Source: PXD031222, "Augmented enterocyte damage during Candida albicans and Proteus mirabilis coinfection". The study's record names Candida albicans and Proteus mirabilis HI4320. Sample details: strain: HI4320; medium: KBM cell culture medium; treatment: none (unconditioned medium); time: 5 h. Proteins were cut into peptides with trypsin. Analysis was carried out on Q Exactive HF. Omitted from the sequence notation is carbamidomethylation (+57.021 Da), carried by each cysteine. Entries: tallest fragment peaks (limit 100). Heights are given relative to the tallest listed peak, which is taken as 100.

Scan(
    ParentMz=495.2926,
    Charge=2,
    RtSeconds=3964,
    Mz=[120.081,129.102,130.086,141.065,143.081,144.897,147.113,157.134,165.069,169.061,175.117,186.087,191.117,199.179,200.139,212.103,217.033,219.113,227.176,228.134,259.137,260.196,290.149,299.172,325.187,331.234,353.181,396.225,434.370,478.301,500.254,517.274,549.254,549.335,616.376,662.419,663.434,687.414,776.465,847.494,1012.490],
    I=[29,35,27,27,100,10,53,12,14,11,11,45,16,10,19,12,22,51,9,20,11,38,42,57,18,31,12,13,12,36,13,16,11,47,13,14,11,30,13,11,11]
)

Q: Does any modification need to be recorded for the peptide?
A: Nope.

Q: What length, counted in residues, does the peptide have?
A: 10 residues.

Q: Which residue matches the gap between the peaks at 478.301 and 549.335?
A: Subtraction gives 71.034, which matches the residue mass of alanine (A) (71.037).

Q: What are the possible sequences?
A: AAANIAFALK (confidence 99%)

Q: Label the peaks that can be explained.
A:
147.113,y1+
260.196,y2+
331.234,y3+
478.301,y4+
549.335,y5+
662.419,y6+
776.465,y7+
847.494,y8+
143.081,b2+
129.102,y1-H2O+
130.086,y1-NH3+
186.087,int(AN)
191.117,int(AF-CO)
200.139,int(NI-CO)
219.113,int(AF)
228.134,int(NI)
290.149,int(AFA)
299.172,int(ANI)
120.081,immonium F

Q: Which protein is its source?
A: NADH-quinone oxidoreductase (nuoG, B4EZC5, Proteus mirabilis), residues 515 to 524.

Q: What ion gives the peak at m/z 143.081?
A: The ion at m/z 143.081 is b2+, corresponding to the first 2 residues (AA), charge 1+.

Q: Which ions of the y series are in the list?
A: y1, y2, y3, y4, y5, y6, y7 and y8.